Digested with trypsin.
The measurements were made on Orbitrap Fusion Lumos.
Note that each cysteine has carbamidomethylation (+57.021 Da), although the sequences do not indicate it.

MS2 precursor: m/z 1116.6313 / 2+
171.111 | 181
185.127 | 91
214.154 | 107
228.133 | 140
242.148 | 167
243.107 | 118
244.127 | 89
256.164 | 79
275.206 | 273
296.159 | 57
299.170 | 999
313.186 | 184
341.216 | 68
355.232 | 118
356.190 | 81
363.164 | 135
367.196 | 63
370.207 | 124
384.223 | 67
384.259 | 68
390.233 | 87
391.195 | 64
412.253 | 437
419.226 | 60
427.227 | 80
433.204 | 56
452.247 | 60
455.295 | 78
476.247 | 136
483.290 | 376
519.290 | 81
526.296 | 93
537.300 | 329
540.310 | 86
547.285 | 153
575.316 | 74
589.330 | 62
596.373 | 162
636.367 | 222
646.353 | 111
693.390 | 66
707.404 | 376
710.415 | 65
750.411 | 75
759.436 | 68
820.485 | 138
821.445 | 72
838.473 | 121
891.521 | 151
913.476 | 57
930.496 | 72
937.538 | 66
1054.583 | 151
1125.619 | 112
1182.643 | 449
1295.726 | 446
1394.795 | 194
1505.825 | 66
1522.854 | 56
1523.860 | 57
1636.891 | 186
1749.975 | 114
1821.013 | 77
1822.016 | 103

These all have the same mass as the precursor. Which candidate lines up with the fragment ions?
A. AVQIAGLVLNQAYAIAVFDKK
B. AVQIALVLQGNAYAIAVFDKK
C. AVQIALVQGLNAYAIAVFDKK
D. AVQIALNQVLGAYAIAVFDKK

Which one? D, AVQIALNQVLGAYAIAVFDKK.

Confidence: 99%
What each peak is:
299.170 → b3
1182.643 → y11
1295.726 → y12
412.253 → b4
707.404 → y6
483.290 → b5
537.300 → y4
275.206 → y2
636.367 → y5
1394.795 → y13
1636.891 → y15
313.186 → internal-QIA
171.111 → b2
242.148 → internal-QI
596.373 → b6
891.521 → y8
1054.583 → y9
228.133 → internal-VQ
820.485 → y7
363.164 → internal-GAYA
838.473 → b8
355.232 → internal-AIAV
243.107 → internal-NQ
1749.975 → y16
1125.619 → y10
214.154 → internal-QI-CO
1822.016 → y17 13C
185.127 → internal-IA
244.127 → internal-DK
390.233 → y3
519.290 → y4-H2O
356.190 → internal-LNQ
427.227 → internal-ALNQ
256.164 → internal-AIA
455.295 → a5
1821.013 → y17
821.445 → b8-NH3
384.259 → a4
341.216 → internal-VQI
693.390 → b7-NH3
937.538 → b9
1505.825 → y14-NH3
710.415 → b7
391.195 → internal-FDK
419.226 → internal-AYAI
1523.860 → y14 13C
1522.854 → y14
433.204 → internal-AVFD